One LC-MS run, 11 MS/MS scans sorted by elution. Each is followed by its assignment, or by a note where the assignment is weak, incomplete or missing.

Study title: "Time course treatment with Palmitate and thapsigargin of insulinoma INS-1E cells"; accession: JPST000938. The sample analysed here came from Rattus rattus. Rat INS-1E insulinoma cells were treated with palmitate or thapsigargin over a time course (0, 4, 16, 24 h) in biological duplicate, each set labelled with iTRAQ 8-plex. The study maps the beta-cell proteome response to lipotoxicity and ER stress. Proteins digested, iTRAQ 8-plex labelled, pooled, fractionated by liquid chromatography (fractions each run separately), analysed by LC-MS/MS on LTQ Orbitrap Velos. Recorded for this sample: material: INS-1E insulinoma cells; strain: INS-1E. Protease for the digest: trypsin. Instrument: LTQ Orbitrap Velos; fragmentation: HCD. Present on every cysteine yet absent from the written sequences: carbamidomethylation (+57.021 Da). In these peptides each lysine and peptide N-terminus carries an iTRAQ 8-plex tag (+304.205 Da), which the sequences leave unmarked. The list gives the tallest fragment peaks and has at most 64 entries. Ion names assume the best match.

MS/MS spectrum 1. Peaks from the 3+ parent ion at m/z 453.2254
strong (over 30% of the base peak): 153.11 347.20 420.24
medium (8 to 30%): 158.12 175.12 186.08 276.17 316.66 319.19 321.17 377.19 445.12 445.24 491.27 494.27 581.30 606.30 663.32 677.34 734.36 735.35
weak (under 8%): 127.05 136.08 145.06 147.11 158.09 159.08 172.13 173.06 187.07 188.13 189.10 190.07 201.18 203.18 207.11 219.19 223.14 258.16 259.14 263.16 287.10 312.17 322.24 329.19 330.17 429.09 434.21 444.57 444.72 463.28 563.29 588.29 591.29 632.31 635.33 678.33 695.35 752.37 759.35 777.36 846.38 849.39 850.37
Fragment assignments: y1 +R (175.12), y2 +T (276.17), y3 +A (347.20), y4 +F (494.27), y5 +S (581.30), y6 +N (695.35), y7 +G (752.37), b1 +D (420.24), b2 +A (491.27), b3 +N[+0.9840] (606.30), b4 +G (663.32), b5 +N (777.36), y1-NH3 (158.09), y2-H2O (258.16), y2-NH3 (259.14), y3-H2O (329.19), y3-NH3 (330.17), y5-H2O (563.29), y6-H2O (677.34), y7-H2O (734.36), y7-NH3 (735.35), y8-H2O (849.39), y8-NH3 (850.37), b3-H2O (588.29), b5-H2O (759.35), b6-H2O (846.38), a2 (463.28), a4 (635.33), internal N[+0.9840]G-CO (145.06), internal AN[+0.9840]-CO (159.08), internal N[+0.9840]G (173.06), internal AN[+0.9840] (187.07), internal N[+0.9840]GN (287.10), y6-H2O M+1 (678.33)
Sequences that fit:
1. DAN[+0.9840]GNSFATR (99%)
Mods: deamidation on N3 | Matched intensity: 67% | Bond coverage: 9 of 9

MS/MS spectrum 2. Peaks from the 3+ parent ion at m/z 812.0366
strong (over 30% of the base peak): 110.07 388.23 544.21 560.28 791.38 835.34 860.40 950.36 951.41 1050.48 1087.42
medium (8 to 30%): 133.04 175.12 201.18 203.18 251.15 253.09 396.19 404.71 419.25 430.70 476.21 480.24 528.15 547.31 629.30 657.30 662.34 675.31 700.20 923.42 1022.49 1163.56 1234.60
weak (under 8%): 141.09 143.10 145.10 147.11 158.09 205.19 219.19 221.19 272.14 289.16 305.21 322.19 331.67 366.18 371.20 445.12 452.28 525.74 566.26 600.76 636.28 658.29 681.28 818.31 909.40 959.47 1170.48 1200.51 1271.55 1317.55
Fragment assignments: y1 +R (175.12), y2 +N (289.16), y3 +V (388.23), y5 +GD (560.28), y6 +N[+0.9840] (675.31), y7 +C (835.34), y8 +D (950.36), y9 +H (1087.42), y9^2 (544.21), y10 +L (1200.51), y10^2 (600.76), y11 +A (1271.55), y11^2 (636.28), b1 +N (419.25), b2 +Q (547.31), b3 +D (662.34), b4 +E (791.38), b5 +C (951.41), b6 +V (1050.48), b7 +I (1163.56), b8 +A (1234.60), y1-NH3 (158.09), y2-NH3 (272.14), y3-NH3 (371.20), y6-H2O (657.30), y6-NH3 (658.29), y7-NH3 (818.31), a5 (923.42), a6 (1022.49), internal LH (251.15), internal HD (253.09), internal ALH (322.19), internal LHD (366.18), internal HDCN[+0.9840] (528.15), imm H (110.07), imm C(cam) (133.04), whole tag (305.21)
Sequences that fit:
1. NQDECVIALHDCN[+0.9840]GDVNR (99%)
Mods: deamidation on N13 | Matched intensity: 79% | Bond coverage: 16 of 17

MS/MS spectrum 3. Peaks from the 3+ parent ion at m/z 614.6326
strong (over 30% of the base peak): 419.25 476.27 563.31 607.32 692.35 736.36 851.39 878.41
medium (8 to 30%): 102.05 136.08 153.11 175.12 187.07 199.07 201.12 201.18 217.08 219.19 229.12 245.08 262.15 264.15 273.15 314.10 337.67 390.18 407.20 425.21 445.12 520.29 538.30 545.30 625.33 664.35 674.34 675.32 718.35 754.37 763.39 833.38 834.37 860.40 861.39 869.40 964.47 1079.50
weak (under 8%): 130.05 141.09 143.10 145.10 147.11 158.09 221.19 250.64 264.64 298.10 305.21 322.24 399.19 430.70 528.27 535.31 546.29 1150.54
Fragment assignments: none made
Sequences that fit: no reliable match

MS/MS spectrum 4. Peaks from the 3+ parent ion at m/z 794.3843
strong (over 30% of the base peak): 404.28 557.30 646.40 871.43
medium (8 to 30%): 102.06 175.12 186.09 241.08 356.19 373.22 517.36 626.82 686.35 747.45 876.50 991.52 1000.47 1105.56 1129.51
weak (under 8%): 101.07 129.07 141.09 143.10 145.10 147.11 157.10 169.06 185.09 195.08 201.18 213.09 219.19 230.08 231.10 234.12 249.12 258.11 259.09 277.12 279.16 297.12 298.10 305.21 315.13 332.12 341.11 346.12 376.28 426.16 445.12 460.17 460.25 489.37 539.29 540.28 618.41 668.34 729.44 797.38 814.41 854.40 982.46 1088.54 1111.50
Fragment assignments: y1 +R (175.12), y3 +PT (373.22), y4 +S (460.25), y5 +P (557.30), y5^2 (279.16), y6 +E (686.35), y7 +Q (814.41), y8 +G (871.43), y9 +E (1000.47), y10 +E (1129.51), b1 +V (404.28), b2 +L (517.36), b3 +E (646.40), b4 +T (747.45), b5 +E (876.50), b6 +N[+0.9840] (991.52), b7 +N (1105.56), y3-NH3 (356.19), y5-H2O (539.29), y5-NH3 (540.28), y6-H2O (668.34), y7-NH3 (797.38), y8-NH3 (854.40), y9-H2O (982.46), y10-H2O (1111.50), b4-H2O (729.44), b7-NH3 (1088.54), a1 (376.28), a2 (489.37), a3 (618.41), internal PS-CO (157.10), internal PS (185.09), internal GQ (186.09), internal ET-H2O (213.09), internal N[+0.9840]N (230.08), internal ET (231.10), internal EE-H2O (241.08), internal FE-CO (249.12), internal QE (258.11), internal EE (259.09), internal FE (277.12), internal EGQ-H2O (297.12), internal EGQ (315.13), internal TEN[+0.9840] (346.12), internal TEN[+0.9840]N (460.17), imm Q (101.07), imm E (102.06), whole tag (305.21)
Sequences that fit:
1. VLETEN[+0.9840]NFEEGQEPSPTR (95%)
Mods: deamidation on N6 | Matched intensity: 90% | Bond coverage: 16 of 17

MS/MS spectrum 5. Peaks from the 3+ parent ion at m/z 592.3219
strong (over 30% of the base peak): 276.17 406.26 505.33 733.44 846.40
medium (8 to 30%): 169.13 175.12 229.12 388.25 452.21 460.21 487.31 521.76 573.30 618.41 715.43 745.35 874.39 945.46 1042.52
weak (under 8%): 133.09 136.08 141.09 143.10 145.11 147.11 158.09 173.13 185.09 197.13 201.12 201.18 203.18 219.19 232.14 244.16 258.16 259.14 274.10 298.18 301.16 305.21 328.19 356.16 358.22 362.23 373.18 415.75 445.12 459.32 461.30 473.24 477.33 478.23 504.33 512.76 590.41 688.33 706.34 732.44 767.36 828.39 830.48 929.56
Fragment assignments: none made
Sequences that fit: unknown

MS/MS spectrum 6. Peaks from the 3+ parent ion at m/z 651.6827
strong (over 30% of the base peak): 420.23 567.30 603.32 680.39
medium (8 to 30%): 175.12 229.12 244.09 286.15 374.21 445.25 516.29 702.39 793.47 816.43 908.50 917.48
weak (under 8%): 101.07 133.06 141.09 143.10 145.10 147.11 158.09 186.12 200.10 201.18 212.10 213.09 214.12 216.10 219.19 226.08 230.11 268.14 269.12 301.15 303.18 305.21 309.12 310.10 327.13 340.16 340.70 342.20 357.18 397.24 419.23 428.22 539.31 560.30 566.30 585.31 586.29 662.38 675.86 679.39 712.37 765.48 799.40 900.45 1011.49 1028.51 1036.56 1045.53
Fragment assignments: y1 +R (175.12), y2 +Q (303.18), y3 +A (374.21), y4 +A (445.25), y5 +A (516.29), y6 +S (603.32), y7 +V (702.39), y8 +N (816.43), y9 +T (917.48), y10 +Q (1045.53), b1 +N[+0.9840] (420.23), b2 +F (567.30), b3 +I (680.39), b4 +L (793.47), b5 +D (908.50), b6 +Q (1036.56), y1-NH3 (158.09), y2-NH3 (286.15), y3-NH3 (357.18), y4-NH3 (428.22), y6-H2O (585.31), y6-NH3 (586.29), y8-NH3 (799.40), y9-NH3 (900.45), y10-NH3 (1028.51), b3-H2O (662.38), a2 (539.31), a4 (765.48), internal NV-CO (186.12), internal AQ (200.10), internal QT-H2O (212.10), internal NV (214.12), internal TN (216.10), internal LD (229.12), internal QT (230.11), internal DQ (244.09), internal NVS (301.15), internal ILD (342.20), imm Q (101.07), whole tag (305.21)
Sequences that fit:
1. N[+0.9840]FILDQTNVSAAAQR (99%)
Mods: deamidation on N1 | Matched intensity: 89% | Bond coverage: 14 of 14

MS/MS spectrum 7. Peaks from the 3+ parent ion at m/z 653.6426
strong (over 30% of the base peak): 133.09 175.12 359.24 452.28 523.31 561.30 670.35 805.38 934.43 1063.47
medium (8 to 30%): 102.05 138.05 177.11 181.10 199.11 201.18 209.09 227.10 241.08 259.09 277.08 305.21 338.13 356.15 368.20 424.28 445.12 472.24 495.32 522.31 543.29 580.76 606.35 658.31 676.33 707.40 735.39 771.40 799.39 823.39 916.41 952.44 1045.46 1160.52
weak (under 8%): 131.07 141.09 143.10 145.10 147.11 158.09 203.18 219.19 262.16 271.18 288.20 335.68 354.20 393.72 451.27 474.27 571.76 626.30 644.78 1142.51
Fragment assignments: y1 +R (175.12), y2 +L (288.20), y3 +A (359.24), y4 +D (474.27), y5 +S (561.30), y6 +D (676.33), y7 +F (823.39), y8 +E[-18.0106] (934.43), y9 +E (1063.47), y10 +P (1160.52), y10^2 (580.76), b1 +F (452.28), b2 +A (523.31), b3 +M[+15.9949] (670.35), b4 +E (799.39), y1-NH3 (158.09), y2-NH3 (271.18), y5-H2O (543.29), y6-H2O (658.31), y7-H2O (805.38), y8-H2O (916.41), y9-H2O (1045.46), y10-H2O (1142.51), y10-H2O^2 (571.76), b3-CH4SO (606.35), b4-CH4SO (735.39), a1 (424.28), a2 (495.32), a4 (771.40), internal EP-CO (199.11), internal EP-H2O (209.09), internal EP (227.10), internal EE[-18.0106] (241.08), internal M[+15.9949]E (277.08), internal PEE[-18.0106] (338.13), internal EPE (356.15), imm E (102.05), whole tag (305.21)
Sequences that fit:
1. FAM[+15.9949]EPEE[-18.0106]FDSDALR (45%)
2. FAM[+15.9949]EPEEFD[-18.0106]SDALR (35%)
3. FAM[+15.9949]EPE[-18.0106]EFDSDALR (5%)

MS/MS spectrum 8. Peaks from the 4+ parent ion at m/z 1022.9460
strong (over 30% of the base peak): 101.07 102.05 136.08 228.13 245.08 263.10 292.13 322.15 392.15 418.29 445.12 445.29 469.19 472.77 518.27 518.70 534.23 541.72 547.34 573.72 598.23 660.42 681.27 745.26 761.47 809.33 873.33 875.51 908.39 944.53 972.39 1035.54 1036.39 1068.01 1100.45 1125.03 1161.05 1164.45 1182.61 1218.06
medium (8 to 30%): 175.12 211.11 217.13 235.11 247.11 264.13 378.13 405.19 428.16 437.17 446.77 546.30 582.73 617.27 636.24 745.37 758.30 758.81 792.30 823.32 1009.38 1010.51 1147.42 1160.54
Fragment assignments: y1 +R (175.12), y3 +MM[+31.9898] (469.19), y4 +E (598.23), y6 +QM[+15.9949] (873.33), y6^2 (437.17), y7 +Y (1036.39), y7^2 (518.70), y8 +Q (1164.45), y8^2 (582.73), b1 +L (418.29), b2 +E (547.34), b3 +I (660.42), b4 +T (761.47), b5 +N (875.51), b6 +C (1035.54), b7 +F (1182.61), b16^2 (1125.03), b17^2 +A (1160.54), b18^2 +D (1218.06), y5-CH4SO (681.27), y6-CH4SO (809.33), y6-H2O^2 (428.16), y7-CH4SO (972.39), y8-CH4SO (1100.45), y8-NH3 (1147.42), y8-H2O^2 (573.72), internal VQ (228.13), internal DF-CO (235.11), internal ED (245.08), internal DF (263.10), internal QY-CO (264.13), internal QY (292.13), internal DFD (378.13), internal FDE (392.15), imm Q (101.07), imm E (102.05), imm Y (136.08), b17^2 M+1 (1161.05)
Sequences that fit:
1. LEITNCFPFPQHTEDDADFDEVQYQM[+15.9949]EMM[+31.9898]R (45%)
2. LEITNCFPFPQHTEDDADFDEVQYQM[+15.9949]EM[+31.9898]MR (25%)
3. LEITNCFPFPQHTEDDADFDEVQYQMEM[+31.9898]M[+15.9949]R (20%)

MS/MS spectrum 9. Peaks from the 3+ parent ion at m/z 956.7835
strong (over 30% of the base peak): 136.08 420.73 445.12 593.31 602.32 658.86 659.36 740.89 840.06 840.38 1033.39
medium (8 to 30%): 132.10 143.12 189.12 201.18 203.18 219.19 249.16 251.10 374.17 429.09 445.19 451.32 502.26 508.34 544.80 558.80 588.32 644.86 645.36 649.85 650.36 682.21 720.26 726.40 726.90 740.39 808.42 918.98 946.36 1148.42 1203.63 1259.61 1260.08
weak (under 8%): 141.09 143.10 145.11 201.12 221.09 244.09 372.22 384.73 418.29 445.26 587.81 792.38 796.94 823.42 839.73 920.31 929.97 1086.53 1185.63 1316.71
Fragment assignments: y1 +L (132.10), y2 +G (189.12), y6 (720.26), y8 +PE (946.36), y9 +S (1033.39), y10 +D (1148.42), b4^2 (420.73), b5^2 +Y (502.26), b6^2 +L (558.80), b7 +S (1203.63), b7^2 (602.32), b8 +L (1316.71), b8^2 (658.86), b9^2 +Y (740.39), b10^2 +L (796.94), b4-NH3 (823.42), b7-H2O (1185.63), b7-H2O^2 (593.31), b8-H2O^2 (649.85), internal LS (201.12), internal YG (221.09), internal QD (244.09), imm Y (136.08), b8-H2O^2 M+1 (650.36), b8^2 M+1 (659.36), b9^2 M+1 (740.89)
Sequences that fit:
1. TYRDYLSLYLQDSPEACDYGL + a sodium ion in place of a proton (+21.982 Da) (site open) (90%)

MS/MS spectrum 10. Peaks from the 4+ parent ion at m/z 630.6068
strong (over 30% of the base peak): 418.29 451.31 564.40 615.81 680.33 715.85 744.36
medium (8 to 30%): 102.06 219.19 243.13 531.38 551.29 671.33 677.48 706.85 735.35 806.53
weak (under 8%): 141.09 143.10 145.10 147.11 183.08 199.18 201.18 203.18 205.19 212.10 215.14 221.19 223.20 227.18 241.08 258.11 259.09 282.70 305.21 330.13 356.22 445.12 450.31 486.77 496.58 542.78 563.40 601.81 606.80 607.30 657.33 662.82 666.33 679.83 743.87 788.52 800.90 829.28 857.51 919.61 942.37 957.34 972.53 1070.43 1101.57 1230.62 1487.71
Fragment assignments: y1 +K (451.31), y2 +L (564.40), y2^2 (282.70), y3 +L (677.48), y4 +E (806.53), y5 +L (919.61), b1 +L (418.29), b2 +L (531.38), b5 +QTD[-18.0106] (857.51), b6 +D (972.53), b7 +E (1101.57), b8 +E (1230.62), b11 +EAG (1487.71), y4-H2O (788.52), internal LL-CO (199.18), internal LE-CO (215.14), internal LL (227.18), internal EE-H2O (241.08), internal LE (243.13), internal EAG (258.11), internal EE (259.09), internal EEA (330.13), internal LLE (356.22), imm E (102.06), whole tag (305.21)
Sequences that fit:
1. LLQTD[-18.0106]DEEEAGLLELLK (30%)
2. LLQT[-18.0106]DDEEEAGLLELLK (30%)
3. LLQTDD[-18.0106]EEEAGLLELLK (25%)

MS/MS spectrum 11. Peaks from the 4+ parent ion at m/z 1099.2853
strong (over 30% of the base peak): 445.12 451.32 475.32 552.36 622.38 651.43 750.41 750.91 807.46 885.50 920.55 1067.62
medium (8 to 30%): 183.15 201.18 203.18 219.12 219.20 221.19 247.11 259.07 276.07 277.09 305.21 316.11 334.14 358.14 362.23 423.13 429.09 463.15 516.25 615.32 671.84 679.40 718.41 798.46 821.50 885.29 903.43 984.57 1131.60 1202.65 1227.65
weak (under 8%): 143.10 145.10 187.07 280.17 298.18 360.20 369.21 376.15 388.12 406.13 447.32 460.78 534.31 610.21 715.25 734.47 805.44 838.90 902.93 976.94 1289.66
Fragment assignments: y1 +K (451.32), y2 +T (552.36), y3 +V (651.43), y7 (1131.60), y8 +A (1202.65), y9 +S (1289.66), y11^2 +PL (750.41), b1 +G (362.23), b2 +L (475.32), b3 +F (622.38), b4 +G (679.40), b5 +Q (807.46), b6 +L (920.55), b7 +F (1067.62), b8 +C (1227.65), y12-H2O^2 (805.44), a2 (447.32), internal GE (187.07), internal M[+15.9949]V-CO (219.12), internal M[+15.9949]V (247.11), internal EM[+15.9949]-H2O (259.07), internal CD (276.07), internal EM[+15.9949] (277.09), internal PLS-H2O (280.17), internal PLS (298.18), internal GEE (316.11), internal FGE (334.14), internal EM[+15.9949]V-H2O (358.14), internal M[+15.9949]VL (360.20), internal PLSA (369.21), internal EM[+15.9949]V (376.15), internal EEM[+15.9949]-H2O (388.12), internal EEM[+15.9949] (406.13), internal FCD (423.13), internal GEEM[+15.9949] (463.15), whole tag (305.21), y11^2 M+1 (750.91)
Sequences that fit:
1. GLFGQLFCDFGEEM[+15.9949]VLTDSNGEQPLSAMVSM[+31.9898]VTK (20%)
2. GLFGQLFCDFGEEM[+15.9949]VLTDSNGEQPLSAM[+31.9898]VSMVTK (20%)